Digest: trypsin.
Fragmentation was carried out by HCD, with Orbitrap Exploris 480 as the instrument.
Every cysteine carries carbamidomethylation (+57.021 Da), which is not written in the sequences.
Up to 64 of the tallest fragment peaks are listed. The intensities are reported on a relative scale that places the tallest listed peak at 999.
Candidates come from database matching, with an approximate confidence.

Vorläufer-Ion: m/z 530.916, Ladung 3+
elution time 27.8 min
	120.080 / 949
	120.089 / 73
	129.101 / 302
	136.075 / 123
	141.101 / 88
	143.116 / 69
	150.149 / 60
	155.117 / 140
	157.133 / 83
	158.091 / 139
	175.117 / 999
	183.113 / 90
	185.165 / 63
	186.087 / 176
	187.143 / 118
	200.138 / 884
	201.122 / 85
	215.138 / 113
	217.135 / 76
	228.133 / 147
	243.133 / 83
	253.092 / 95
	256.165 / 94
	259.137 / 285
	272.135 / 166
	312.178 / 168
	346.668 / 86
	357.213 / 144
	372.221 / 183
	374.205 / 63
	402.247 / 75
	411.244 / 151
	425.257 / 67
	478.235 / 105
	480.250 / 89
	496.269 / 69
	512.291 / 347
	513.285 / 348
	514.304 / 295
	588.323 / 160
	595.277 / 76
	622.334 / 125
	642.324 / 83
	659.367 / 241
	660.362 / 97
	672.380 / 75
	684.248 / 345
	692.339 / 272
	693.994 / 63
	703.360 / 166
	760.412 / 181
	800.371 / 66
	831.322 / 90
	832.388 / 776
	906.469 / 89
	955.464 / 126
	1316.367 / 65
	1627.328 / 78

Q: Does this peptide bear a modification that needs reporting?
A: Nope.

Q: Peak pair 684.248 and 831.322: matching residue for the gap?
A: The gap equals 147.074 and corresponds to phenylalanine (F), which has a residue mass of 147.068.

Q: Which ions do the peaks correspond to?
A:
| m/z | ion |
|---|---|
| 175.117 | y1 |
| 312.178 | y2 |
| 411.244 | y3 |
| 512.291 | y4 |
| 659.367 | y5 |
| 760.412 | y6 |
| 253.092 | b2 |
| 684.248 | b6 |
| 831.322 | b7 |
| 158.091 | y1-NH3 |
| 642.324 | y5-NH3 |
| 120.080 | imm F |

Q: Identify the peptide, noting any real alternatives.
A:
#1 HDNTTDFTFTVHR | 99%

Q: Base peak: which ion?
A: The signal at m/z 175.117 is annotated y1: the last residue (R), charge 1+.

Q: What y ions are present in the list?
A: y1, y2, y3, y4, y5 and y6.

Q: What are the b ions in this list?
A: b2, b6 and b7.